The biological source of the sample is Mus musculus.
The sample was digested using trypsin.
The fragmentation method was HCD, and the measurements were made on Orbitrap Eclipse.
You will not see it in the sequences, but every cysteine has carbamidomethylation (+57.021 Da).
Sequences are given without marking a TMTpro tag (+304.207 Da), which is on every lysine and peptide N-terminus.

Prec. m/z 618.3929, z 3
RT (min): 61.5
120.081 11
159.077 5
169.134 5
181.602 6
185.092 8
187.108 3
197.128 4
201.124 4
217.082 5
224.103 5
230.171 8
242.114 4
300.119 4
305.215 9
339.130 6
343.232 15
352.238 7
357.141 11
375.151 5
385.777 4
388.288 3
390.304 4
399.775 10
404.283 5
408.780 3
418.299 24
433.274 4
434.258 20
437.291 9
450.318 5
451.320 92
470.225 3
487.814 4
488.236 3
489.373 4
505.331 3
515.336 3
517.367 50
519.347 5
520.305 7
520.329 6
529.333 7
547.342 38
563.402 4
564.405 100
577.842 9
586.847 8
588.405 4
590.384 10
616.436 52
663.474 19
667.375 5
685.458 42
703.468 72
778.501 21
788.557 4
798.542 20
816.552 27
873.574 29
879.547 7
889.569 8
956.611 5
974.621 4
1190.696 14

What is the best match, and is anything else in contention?
LVVSLGTTDVLK
Reliability: 0.99

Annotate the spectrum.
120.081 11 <?>
159.077 5 <int. GT>
169.134 5 <?>
181.602 6 <?>
185.092 8 <?>
187.108 3 <int. VS>
197.128 4 <?>
201.124 4 <int. SL>
217.082 5 <int. TD>
224.103 5 <?>
230.171 8 <?>
242.114 4 <?>
300.119 4 <?>
305.215 9 <cleaved tag>
339.130 6 <?>
343.232 15 <?>
352.238 7 <?>
357.141 11 <?>
375.151 5 <int. GTTD>
385.777 4 <?>
388.288 3 <?>
390.304 4 <a1+>
399.775 10 <?>
404.283 5 <?>
408.780 3 <?>
418.299 24 <b1+>
433.274 4 <?>
434.258 20 <?>
437.291 9 <?>
450.318 5 <?>
451.320 92 <y1+>
470.225 3 <?>
487.814 4 <?>
488.236 3 <?>
489.373 4 <a2+>
505.331 3 <?>
515.336 3 <?>
517.367 50 <b2+>
519.347 5 <?>
520.305 7 <?>
520.329 6 <?>
529.333 7 <?>
547.342 38 <?>
563.402 4 <?>
564.405 100 <y2+>
577.842 9 <?>
586.847 8 <?>
588.405 4 <?>
590.384 10 <?>
616.436 52 <b3+>
663.474 19 <y3+>
667.375 5 <?>
685.458 42 <b4-H2O+>
703.468 72 <b4+>
778.501 21 <y4+>
788.557 4 <a5+>
798.542 20 <b5-H2O+>
816.552 27 <b5+>
873.574 29 <b6+>
879.547 7 <y5+>
889.569 8 <?>
956.611 5 <b7-H2O+>
974.621 4 <b7+>
1190.696 14 <b9+>

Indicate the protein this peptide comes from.
Cytochrome P450 20A1 (Cyp20a1, Q8BKE6), residues 77 to 88.

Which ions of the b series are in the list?
b1, b2, b3, b4, b5, b6, b7 and b9.

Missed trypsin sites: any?
No.